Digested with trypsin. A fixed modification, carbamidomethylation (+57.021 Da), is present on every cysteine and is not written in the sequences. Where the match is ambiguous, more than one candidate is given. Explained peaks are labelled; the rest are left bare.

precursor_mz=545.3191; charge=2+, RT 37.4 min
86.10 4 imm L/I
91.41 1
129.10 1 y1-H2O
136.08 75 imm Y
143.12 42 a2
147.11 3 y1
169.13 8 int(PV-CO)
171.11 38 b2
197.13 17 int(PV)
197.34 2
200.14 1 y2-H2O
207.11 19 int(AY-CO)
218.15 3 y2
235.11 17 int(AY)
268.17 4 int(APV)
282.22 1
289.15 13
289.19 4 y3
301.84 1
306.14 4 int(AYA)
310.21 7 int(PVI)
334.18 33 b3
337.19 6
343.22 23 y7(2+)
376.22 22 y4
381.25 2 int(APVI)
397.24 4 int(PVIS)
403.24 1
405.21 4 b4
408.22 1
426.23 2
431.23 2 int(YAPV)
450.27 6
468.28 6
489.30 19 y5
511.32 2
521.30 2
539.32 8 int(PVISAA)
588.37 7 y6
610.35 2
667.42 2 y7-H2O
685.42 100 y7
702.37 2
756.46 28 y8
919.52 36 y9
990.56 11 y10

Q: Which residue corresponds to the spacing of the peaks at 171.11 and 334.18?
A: The interval measures 163.07 and matches tyrosine (Y), residue mass 163.06.

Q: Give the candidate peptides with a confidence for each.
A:
  VAYAPVISAAK	0.99